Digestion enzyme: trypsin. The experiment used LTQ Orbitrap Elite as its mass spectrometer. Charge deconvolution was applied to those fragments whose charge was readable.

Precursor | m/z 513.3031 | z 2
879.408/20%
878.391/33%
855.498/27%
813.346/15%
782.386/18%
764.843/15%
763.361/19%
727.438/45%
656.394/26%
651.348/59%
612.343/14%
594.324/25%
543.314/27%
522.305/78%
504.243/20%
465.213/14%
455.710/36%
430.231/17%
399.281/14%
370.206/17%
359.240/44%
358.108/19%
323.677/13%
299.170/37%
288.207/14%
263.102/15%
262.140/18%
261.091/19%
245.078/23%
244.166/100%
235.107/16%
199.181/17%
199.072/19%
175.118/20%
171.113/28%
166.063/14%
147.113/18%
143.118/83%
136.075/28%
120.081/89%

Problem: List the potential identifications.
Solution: AVQAIIADPK (99%)

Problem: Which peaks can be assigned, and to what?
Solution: 244.166 = y2+; 143.118 = a2+; 727.438 = y7+; 299.170 = b3+; 171.113 = b2+; 855.498 = y8+; 543.314 = y5+; 656.394 = y6+; 147.113 = y1+; 430.231 = y4+; 370.206 = b4+

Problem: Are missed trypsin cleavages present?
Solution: No missed cleavages.

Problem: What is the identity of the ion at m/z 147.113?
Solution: The identity of the m/z 147.113 peak is y1+: the last residue (K), charge 1+.

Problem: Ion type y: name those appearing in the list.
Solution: y1, y2, y4, y5, y6, y7 and y8.

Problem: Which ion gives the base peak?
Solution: m/z: 244.166 | Ion: y2+ | Description: the last 2 residues (PK), charge 1+